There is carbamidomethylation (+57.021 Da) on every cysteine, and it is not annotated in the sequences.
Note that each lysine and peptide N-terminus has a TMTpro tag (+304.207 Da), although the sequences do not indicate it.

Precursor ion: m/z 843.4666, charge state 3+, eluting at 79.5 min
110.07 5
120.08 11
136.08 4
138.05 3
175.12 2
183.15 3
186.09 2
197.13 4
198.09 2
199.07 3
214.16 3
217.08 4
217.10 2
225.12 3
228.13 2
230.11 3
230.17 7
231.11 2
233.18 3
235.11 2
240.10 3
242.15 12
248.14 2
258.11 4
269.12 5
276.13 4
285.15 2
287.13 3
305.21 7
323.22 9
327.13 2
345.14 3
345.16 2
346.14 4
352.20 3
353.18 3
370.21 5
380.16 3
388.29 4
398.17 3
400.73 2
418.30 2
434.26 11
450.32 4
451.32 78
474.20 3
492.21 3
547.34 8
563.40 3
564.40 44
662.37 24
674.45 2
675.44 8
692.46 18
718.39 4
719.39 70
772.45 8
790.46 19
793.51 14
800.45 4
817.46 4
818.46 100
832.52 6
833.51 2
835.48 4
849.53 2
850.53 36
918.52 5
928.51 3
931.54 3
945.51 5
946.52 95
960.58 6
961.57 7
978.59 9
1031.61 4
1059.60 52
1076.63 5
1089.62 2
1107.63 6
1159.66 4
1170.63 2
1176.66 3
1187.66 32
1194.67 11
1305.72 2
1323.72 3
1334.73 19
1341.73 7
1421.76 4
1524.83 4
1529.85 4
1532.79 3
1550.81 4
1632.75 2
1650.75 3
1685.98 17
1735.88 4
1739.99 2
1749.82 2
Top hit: ELDGVQLQFSEQGTQIK (99%)
Elemental formula: C99[13C]14H184N24[15N]4O36; Calculated monoisotopic mass: 2527.3779 Da; Error: +0.0 ppm; Bond coverage: 16 of 16; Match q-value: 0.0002; Protein match: Rat GCP360 (Golgb1, Q63714); Position in protein: 769-785; Taxon: Rattus norvegicus; Measured neutral mass: 2527.378 Da; Stretches of unproven order: none
Peak identities: 120.08 imm(F) | 186.09 internal QG | 199.07 internal SE-H2O | 214.16 internal QL-CO | 217.08 internal SE | 217.10 internal FS-H2O | 228.13 internal VQ | 230.11 internal TQ | 235.11 internal FS | 240.10 internal EQ-H2O | 242.15 internal QL | 248.14 internal QF-CO | 258.11 internal EQ | 269.12 internal QGT-H2O | 276.13 internal QF | 287.13 internal QGT | 305.21 cleaved tag | 327.13 internal SEQ-H2O | 345.14 internal SEQ | 370.21 internal QLQ | 434.26 b(1) | 451.32 y(1) | 492.21 internal QFSE | 547.34 b(2) | 564.40 y(2) | 662.37 b(3) | 674.45 y(3)-H2O | 675.44 y(3)-NH3 | 692.46 y(3) | 719.39 b(4) | 790.46 a(5) | 793.51 y(4) | 800.45 b(5)-H2O | 818.46 b(5) | 832.52 y(5)-H2O | 833.51 y(5)-NH3 | 850.53 y(5) | 918.52 a(6) | 928.51 b(6)-H2O | 946.52 b(6) | 960.58 y(6)-H2O | 961.57 y(6)-NH3 | 978.59 y(6) | 1031.61 a(7) | 1059.60 b(7) | 1089.62 y(7)-H2O | 1107.63 y(7) | 1159.66 a(8) | 1170.63 b(8)-NH3 | 1176.66 y(8)-H2O | 1187.66 b(8) | 1194.67 y(8) | 1323.72 y(9)-H2O | 1334.73 b(9) | 1341.73 y(9) | 1421.76 b(10) | 1532.79 b(11)-H2O | 1550.81 b(11) | 1735.88 b(13)

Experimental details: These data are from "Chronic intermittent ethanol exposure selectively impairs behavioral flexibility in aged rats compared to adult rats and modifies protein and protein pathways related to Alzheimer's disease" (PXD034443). The sample was prepared from Rattus norvegicus. Conditions of this sample: material: hippocampus; time: young adult (8 weeks old at start); tmt mix: ethanol gavage and water gavage rats; fraction: 22. The digesting enzyme was trypsin. Source instrument: Q Exactive HF.